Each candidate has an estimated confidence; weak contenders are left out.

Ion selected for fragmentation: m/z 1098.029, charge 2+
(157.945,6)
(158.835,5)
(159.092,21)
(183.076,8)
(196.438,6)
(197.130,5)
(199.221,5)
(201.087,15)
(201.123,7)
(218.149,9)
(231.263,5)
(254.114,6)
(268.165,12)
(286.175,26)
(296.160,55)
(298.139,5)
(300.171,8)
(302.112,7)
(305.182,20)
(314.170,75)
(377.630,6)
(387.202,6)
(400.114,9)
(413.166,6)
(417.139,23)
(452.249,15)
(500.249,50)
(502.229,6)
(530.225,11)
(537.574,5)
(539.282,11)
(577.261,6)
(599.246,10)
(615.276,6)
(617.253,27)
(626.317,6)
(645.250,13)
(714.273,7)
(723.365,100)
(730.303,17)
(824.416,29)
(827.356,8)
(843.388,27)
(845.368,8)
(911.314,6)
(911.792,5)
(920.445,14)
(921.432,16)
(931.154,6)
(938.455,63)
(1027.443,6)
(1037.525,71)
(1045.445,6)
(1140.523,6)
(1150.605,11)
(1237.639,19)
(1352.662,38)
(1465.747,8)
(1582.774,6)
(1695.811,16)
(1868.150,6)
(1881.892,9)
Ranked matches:
1) (+42.01)-ASLWDDLDSLVNTPSSFSAK [0.99]
Theoretical neutral mass: 2194.0430 Da
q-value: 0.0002
Measured neutral mass: 2194.043 Da
Residues whose order the peaks leave open: A1-S2, A19-K20
Assigned peaks: 159.092 = immonium W | 183.076 = b2-H2O | 201.087 = b2 | 201.123 = y2-NH3 | 218.149 = y2 | 286.175 = a3 | 296.160 = b3-H2O | 300.171 = int(LW) | 302.112 = int(WD) | 305.182 = y3 | 314.170 = b3 | 387.202 = int(SLW) | 417.139 = int(WDD) | 452.249 = y4 | 500.249 = b4 | 502.229 = int(SLWD) | 530.225 = int(LWDD) | 539.282 = y5 | 577.261 = int(PSSFSA) | 615.276 = b5 | 626.317 = y6 | 723.365 = y7 | 730.303 = b6 | 824.416 = y8 | 843.388 = b7 | 920.445 = y9-H2O | 921.432 = y9-NH3 | 938.455 = y9 | 1027.443 = b9-H2O | 1037.525 = y10 | 1045.445 = b9 | 1140.523 = b10-H2O | 1150.605 = y11 | 1237.639 = y12 | 1352.662 = y13 | 1465.747 = y14 | 1695.811 = y16 | 1881.892 = y17

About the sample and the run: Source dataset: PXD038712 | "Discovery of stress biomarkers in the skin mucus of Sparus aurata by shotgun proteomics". Species sampled: Sparus aurata. Recorded for this sample: material: skin mucus; treatment: hypoxia. Proteolysis: trypsin. Acquisition was done on Q Exactive.